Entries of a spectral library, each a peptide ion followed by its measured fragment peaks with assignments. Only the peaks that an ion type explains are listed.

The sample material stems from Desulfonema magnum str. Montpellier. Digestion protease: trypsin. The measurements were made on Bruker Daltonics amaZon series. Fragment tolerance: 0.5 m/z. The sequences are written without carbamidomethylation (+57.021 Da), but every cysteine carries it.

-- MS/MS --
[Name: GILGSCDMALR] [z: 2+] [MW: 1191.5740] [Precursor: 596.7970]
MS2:
284.28:9.0(b3) 288.14:11.1(y2) 359.20:10.6(y3) 511.75:100.0(y9 2+) 560.33:8.7(a6) 587.80:49.4(parent-H2O 2+)
605.23:3.5(y5) 765.34:19.4(y6) 852.53:5.1(y7) 887.41:3.0(b9-H2O) 909.44:22.6(y8) 1018.57:5.9(b10)
1019.74:3.8(b10 isotope)
Confidence in the match: confident, 99%

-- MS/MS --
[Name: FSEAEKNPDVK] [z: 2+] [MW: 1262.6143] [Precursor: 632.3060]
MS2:
246.08:63.4(y2) 364.20:2.3(b3) 458.31:9.6(y4) 501.21:8.9(b9-NH3 2+ or b9-H2O 2+) 515.19:8.0(y9 2+) 547.21:2.6(b5-NH3)
549.81:5.9(y10-H2O 2+) 559.16:13.5(y10 2+ or b10 2+) 564.32:12.9(b5) 572.33:17.9(y5) 623.29:33.5(parent-H2O 2+) 682.41:2.0(y6-H2O)
692.53:8.5(b6) 700.44:26.0(y6) 806.43:9.3(b7) 829.56:10.8(y7) 900.50:6.9(y8) 1018.48:100.0(b9)
1117.75:4.7(b10)
Confidence in the match: confident, 99%